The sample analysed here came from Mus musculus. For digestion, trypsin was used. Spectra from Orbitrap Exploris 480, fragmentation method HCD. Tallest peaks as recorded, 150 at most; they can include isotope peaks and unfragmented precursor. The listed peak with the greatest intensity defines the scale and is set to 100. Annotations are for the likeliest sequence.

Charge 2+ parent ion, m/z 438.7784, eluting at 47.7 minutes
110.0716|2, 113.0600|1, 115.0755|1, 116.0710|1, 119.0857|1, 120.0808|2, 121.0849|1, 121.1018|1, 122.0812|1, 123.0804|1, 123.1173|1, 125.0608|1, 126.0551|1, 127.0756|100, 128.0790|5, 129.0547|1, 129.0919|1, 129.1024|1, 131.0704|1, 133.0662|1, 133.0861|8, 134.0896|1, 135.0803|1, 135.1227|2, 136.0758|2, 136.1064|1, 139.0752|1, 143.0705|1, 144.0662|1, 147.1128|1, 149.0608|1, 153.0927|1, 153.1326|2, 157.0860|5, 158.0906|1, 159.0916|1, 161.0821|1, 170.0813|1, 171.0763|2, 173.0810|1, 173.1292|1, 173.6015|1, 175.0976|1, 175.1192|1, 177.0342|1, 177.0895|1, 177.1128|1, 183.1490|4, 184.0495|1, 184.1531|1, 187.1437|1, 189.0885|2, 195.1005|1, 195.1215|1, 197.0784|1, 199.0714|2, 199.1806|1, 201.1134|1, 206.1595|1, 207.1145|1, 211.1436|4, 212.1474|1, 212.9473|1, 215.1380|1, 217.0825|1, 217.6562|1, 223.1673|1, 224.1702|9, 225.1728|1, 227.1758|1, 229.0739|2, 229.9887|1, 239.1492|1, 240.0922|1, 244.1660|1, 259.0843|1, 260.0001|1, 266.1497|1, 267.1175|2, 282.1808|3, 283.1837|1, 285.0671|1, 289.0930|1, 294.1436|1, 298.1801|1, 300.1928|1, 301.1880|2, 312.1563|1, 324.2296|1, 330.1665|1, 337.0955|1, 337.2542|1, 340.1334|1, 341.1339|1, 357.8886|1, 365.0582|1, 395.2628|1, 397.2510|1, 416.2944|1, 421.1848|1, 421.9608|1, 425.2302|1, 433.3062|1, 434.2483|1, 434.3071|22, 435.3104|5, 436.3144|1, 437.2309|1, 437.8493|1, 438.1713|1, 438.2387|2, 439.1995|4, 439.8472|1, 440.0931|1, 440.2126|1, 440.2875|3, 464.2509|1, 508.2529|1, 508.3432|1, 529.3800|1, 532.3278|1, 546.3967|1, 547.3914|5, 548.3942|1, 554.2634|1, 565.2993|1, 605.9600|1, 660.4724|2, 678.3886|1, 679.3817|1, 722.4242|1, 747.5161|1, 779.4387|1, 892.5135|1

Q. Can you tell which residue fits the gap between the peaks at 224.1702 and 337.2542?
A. The step is 113.0840; leucine or isoleucine (L/I) has residue mass 113.0841 and matches it.

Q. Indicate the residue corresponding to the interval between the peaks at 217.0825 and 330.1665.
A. The difference is 113.0840, which corresponds to leucine or isoleucine (L/I), residue mass 113.0841.

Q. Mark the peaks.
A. 434.3071 y4, 224.1702 y2, 547.3914 y5, 435.3104 y4 13C, 282.1808 int PIA, 153.1326 y1, 135.1227 y1-H2O, 660.4724 y6, 199.0714 b2-H2O, 189.0885 a2, 312.1563 b3-H2O, 337.2542 y3, 548.3942 y5 13C, 136.1064 y1-NH3, 217.0825 b2, 395.2628 int LPIA, 324.2296 int LLP, 206.1595 y2-H2O, 217.6562 y4^2, 283.1837 int PIA 13C, 436.3144 y4 13C2, 416.2944 y4-H2O, 225.1728 y2 13C, 330.1665 b3

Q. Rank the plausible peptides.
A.
1) ESLLPIAK[+6.0201]	almost certain